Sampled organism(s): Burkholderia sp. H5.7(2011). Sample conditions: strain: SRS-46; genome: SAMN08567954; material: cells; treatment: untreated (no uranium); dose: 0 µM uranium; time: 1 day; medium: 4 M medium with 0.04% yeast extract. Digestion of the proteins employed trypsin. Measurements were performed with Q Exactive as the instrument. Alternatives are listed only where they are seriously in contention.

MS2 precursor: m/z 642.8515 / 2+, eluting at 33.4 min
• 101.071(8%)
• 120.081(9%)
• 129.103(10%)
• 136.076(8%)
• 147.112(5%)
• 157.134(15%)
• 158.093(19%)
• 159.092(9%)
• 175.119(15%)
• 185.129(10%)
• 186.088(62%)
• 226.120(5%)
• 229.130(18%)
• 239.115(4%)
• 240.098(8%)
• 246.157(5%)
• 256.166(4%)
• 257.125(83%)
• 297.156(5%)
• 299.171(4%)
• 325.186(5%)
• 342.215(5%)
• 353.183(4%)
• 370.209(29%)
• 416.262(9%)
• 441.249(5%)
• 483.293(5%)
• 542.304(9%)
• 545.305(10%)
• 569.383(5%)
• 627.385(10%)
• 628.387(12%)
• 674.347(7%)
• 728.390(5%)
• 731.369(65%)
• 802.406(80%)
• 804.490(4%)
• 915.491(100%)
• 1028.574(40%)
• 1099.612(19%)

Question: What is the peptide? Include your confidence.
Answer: NAAILAGEEAVAR
ID confidence: 0.99

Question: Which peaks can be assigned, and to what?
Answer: 915.491 y9, 257.125 b3, 802.406 y8, 731.369 y7, 186.088 b2, 1028.574 y10, 370.209 b4, 158.093 a2, 1099.612 y11, 229.130 a3, 157.134 int AI-CO, 175.119 y1, 185.129 int AI, 545.305 y5, 416.262 y4, 240.098 b3-NH3, 674.347 y6, 342.215 a4, 483.293 b5, 246.157 y2, 353.183 b4-NH3, 239.115 b3-H2O, 256.166 int AAI

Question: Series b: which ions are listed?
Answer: b2, b3, b4 and b5.